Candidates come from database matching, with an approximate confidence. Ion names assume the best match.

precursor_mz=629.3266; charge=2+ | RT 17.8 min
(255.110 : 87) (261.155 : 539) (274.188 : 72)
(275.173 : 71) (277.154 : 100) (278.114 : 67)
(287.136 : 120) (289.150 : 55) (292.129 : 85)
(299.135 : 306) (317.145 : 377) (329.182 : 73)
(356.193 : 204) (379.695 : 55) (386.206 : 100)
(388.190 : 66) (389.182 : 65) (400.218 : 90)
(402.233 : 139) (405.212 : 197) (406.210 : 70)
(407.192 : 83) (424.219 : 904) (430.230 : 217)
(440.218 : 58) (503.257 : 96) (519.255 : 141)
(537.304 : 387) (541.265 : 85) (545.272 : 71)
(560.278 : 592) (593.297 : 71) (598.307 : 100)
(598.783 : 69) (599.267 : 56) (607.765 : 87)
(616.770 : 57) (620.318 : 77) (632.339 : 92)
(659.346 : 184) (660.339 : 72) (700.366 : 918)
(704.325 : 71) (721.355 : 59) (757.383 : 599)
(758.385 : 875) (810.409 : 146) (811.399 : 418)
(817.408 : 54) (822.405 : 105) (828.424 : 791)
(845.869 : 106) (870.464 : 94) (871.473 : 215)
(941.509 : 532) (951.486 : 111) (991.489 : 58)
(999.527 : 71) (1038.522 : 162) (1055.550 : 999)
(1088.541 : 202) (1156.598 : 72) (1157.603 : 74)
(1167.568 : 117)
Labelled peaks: [(261.155, "y2"), (424.219, "y3"), (537.304, "y4"), (700.366, "y5"), (828.424, "y6"), (941.509, "y7"), (1055.550, "y8"), (1156.598, "y9"), (317.145, "b3"), (430.230, "b4"), (721.355, "b6"), (406.210, "y3-H2O"), (407.192, "y3-NH3"), (811.399, "y6-NH3"), (1038.522, "y8-NH3"), (299.135, "b3-H2O"), (541.265, "b5-NH3"), (704.325, "b6-NH3"), (817.408, "b7-NH3"), (289.150, "a3"), (402.233, "a4"), (620.318, "prec-H2O++"), (277.154, "int. YI"), (278.114, "int. YN"), (292.129, "int. QY"), (329.182, "int. TNL"), (356.193, "int. NLQ"), (405.212, "int. LQY"), (440.218, "int. YIY"), (519.255, "int. NLQY"), (1157.603, "y9 13C")]
Suggested sequence: TTNLQYIYNK (99%)
PTMs: none; Calculated monoisotopic mass: 1256.6401 Da; Share of listed intensity explained: 63%; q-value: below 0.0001; Protein: Mutual gliding-motility protein MglA (mglA, Q1DB04); Residues: 26-35; Organism: Myxococcus xanthus

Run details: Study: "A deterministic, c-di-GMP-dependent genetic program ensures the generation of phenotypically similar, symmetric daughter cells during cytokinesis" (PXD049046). Taxonomy: Myxococcus xanthus. Conditions of this sample: material: cells; treatment: biotin 100 µM and cephalexin 35 µg/ml; time: 4 h; medium: 1% CTT liquid medium; extract: streptavidin enrichment of biotinylated proteins, on-bead tryptic digest. enzyme=trypsin. Instrument: Orbitrap Exploris 480 (fragmentation by HCD).